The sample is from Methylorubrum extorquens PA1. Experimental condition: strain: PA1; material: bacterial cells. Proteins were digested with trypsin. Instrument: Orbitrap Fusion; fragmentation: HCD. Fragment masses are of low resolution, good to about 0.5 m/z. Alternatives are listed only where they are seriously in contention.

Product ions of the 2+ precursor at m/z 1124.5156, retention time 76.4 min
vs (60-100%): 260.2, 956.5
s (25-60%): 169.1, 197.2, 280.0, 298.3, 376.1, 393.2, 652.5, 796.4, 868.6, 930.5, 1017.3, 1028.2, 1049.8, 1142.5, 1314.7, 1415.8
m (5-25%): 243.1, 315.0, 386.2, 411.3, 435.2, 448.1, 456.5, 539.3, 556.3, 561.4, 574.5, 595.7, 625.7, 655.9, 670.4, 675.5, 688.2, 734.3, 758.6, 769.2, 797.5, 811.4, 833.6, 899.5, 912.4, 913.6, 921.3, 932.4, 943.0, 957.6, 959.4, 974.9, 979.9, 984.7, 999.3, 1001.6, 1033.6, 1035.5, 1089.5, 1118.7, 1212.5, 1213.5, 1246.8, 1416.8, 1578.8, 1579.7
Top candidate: MQPVTIYTTAWC(+57.02)PYC(+57.02)SAAK
Match confidence: very high
Mods: carbamidomethylation on C12 and carbamidomethylation on C15; Elemental formula: C100H150N24O29S3; Monoisotopic mass: 2247.0163 Da; Matched intensity: 39%; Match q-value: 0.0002; Protein: Glutaredoxin (grxC, A0AAX3WA62); Protein's organism: Methylorubrum extorquens; Residues the ladder does not order: M1-Q2, P3-I6, P13-C15, S16-K19
Labelled peaks: 376.1 [y4] | 796.4 [y7] | 956.5 [y8] | 1142.5 [y9] | 1314.7 [y11] | 1415.8 [y12] | 1578.8 [y13] | 260.2 [b2] | 670.4 [b6] | 833.6 [b7] | 1035.5 [b9] | 243.1 [b2-NH3] | 539.3 [b5-H2O] | 652.5 [b6-H2O] | 1089.5 [b10-NH3] | 797.5 [y7 iso1] | 957.6 [y8 iso1] | 1416.8 [y12 iso1] | 1579.7 [y13 iso1]